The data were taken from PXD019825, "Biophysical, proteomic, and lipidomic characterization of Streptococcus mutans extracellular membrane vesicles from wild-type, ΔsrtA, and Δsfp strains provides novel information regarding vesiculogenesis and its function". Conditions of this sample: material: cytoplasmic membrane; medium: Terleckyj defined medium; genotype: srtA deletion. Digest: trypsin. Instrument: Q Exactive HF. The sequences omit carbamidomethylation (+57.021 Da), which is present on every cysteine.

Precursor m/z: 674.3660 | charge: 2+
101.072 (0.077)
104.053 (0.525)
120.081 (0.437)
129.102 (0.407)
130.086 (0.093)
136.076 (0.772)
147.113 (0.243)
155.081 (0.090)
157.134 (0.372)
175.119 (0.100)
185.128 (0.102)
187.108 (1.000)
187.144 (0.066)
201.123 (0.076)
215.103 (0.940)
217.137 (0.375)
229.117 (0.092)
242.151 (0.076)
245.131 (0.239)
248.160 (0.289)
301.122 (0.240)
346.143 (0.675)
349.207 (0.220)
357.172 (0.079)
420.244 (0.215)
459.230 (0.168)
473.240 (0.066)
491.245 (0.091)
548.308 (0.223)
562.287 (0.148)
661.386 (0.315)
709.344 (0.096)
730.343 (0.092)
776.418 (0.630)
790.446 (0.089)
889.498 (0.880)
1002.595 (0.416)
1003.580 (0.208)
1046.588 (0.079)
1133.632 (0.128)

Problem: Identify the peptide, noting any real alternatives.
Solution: DVMLLDLQATTK [0.99]

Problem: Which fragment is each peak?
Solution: 101.072 Q immonium; 104.053 M immonium; 129.102 y1-H2O; 130.086 y1-NH3; 147.113 y1; 187.108 a2; 201.123 int(LD-CO); 215.103 b2; 217.137 int(ML-CO); 229.117 int(LD); 242.151 int(LQ); 245.131 int(ML); 248.160 y2; 346.143 b3; 349.207 y3; 420.244 y4; 459.230 b4; 473.240 int(MLLD); 548.308 y5; 661.386 y6; 776.418 y7; 889.498 y8; 1002.595 y9; 1133.632 y10

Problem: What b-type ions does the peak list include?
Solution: b2, b3 and b4.

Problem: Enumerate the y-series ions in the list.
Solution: y1, y2, y3, y4, y5, y6, y7, y8, y9 and y10.